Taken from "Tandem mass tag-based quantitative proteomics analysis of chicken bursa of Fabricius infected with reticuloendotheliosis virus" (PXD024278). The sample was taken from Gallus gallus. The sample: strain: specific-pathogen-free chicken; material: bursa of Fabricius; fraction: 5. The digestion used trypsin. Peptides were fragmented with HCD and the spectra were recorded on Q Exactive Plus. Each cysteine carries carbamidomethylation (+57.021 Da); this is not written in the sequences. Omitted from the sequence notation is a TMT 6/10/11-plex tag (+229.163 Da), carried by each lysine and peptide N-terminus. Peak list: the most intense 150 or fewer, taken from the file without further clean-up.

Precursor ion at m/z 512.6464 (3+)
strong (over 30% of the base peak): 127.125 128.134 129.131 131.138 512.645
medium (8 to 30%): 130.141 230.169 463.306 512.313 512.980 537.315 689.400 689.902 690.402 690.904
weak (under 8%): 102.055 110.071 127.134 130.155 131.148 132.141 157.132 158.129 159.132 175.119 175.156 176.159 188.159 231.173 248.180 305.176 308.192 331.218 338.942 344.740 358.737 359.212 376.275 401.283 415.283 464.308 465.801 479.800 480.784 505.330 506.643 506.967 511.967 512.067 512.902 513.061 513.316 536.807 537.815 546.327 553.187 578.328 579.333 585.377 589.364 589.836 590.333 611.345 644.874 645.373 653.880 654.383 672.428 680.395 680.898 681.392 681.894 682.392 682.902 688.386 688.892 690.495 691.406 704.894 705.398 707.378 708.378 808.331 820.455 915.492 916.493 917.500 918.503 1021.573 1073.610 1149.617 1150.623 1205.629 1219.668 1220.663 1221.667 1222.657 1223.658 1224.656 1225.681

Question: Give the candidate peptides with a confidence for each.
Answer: EKIEDSK 99%

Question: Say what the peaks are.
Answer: 376.275: y1 +K, 463.306: y2 +S, 578.328: y3 +D, 707.378: y4 +E, 820.455: y5 +I, 589.364: y6++ +K, 359.212: b1 +E, 358.737: b2++ +K, 415.283: b3++ +I, 479.800: b4++ +E, 1073.610: b5 +D, 537.315: b5++, 331.218: a1, 506.643: precursor-H2O+++, 506.967: precursor-NH3+++, 512.645: precursor+++, 102.055: immonium E, 230.169: tag ion, 127.125: reporter ion, 127.134: reporter ion, 128.134: reporter ion, 129.131: reporter ion, 130.141: reporter ion, 131.138: reporter ion, 131.148: reporter ion, 132.141: reporter ion isotope, 231.173: tag ion isotope, 464.308: y2 isotope, 512.980: precursor+++ isotope, 513.316: precursor+++ 2nd isotope, 537.815: b5++ isotope, 579.333: y3 isotope, 708.378: y4 isotope

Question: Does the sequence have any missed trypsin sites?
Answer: The enzyme failed to cut after K2, giving a count of 1.

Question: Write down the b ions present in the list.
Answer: b1, b2, b3, b4 and b5.

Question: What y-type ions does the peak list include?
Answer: y1, y2, y3, y4, y5 and y6.